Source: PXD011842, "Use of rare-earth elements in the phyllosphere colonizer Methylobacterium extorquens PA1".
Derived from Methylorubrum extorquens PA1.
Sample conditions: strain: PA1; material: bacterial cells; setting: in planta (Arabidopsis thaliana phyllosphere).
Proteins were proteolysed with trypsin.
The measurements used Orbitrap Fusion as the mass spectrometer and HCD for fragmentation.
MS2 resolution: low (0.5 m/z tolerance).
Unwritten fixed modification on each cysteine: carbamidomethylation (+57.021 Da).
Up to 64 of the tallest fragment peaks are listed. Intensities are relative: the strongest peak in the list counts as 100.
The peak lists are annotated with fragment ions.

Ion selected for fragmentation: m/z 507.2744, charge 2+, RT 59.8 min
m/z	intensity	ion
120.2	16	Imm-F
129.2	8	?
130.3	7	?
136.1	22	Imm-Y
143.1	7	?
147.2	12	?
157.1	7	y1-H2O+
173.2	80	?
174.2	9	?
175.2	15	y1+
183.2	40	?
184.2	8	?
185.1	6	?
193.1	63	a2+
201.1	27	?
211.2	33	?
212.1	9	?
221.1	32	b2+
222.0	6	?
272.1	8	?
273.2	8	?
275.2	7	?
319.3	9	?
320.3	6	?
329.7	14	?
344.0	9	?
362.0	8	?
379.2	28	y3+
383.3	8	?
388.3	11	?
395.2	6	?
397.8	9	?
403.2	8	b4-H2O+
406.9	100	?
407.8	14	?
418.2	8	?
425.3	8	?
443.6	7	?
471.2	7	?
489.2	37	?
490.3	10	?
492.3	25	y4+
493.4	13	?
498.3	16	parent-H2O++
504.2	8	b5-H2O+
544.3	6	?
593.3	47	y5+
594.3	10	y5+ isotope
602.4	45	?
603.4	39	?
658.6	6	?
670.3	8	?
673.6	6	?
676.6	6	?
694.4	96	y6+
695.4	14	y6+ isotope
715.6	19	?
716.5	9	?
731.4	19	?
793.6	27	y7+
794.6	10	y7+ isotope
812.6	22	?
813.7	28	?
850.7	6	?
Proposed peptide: GYVTTLFGR
Probability: 99%
Formula: C47H72N12O13 | Monoisotopic mass: 1012.5342 Da | Cleavages seen: 6 of 8 | Source protein: DNA polymerase I (polA, A0A1S1P3R8) | Protein's organism: Methylorubrum extorquens | Neutral mass: 1012.534 Da | Order not shown by the fragments: G1-Y2, F7-G8